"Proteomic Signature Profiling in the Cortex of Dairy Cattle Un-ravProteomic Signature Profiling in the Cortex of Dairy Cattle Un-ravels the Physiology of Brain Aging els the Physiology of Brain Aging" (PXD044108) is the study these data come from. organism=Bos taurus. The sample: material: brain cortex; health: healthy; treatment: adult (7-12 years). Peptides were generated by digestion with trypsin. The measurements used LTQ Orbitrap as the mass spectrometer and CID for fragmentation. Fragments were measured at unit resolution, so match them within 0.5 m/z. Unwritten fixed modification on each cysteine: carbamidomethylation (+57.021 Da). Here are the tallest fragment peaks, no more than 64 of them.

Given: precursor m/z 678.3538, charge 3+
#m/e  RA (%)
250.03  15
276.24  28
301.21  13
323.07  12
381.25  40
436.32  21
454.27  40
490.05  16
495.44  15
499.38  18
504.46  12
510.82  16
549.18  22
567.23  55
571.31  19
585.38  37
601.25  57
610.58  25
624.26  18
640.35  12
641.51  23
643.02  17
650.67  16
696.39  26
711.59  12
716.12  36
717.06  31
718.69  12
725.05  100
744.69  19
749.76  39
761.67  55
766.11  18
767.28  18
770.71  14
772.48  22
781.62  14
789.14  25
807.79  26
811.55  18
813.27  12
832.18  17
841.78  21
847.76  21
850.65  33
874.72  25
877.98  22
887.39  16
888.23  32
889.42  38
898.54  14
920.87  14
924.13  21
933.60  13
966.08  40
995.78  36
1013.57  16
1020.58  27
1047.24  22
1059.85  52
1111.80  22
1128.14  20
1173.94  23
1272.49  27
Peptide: SVATLILDSLMQCPIDTR
Estimated probability: 0.99
Formula: C86H149N23O29S2
Share of listed intensity explained: 37%
Cleavages seen: 11 of 17
Source protein: Actin-related protein 10 (ACTR10, Q3ZBD2)
Organism: Bos taurus
Residues whose order the peaks leave open: S1-V2, T4-L5, L7-S9, I15-D16, T17-R18
Peak annotations: 276.24 -> y2 +TR | 504.46 -> y4 +ID | 601.25 -> y5 +P | 301.21 -> y5 2+ | 761.67 -> y6 +C | 381.25 -> y6 2+ | 889.42 -> y7 +Q | 1020.58 -> y8 +M | 510.82 -> y8 2+ | 567.23 -> y9 2+ +L | 725.05 -> y12 2+ +LDS | 781.62 -> y13 2+ +I | 888.23 -> y15 2+ +TL | 924.13 -> y16 2+ +A | 585.38 -> b6 | 1013.57 -> b10 | 454.27 -> b5-H2O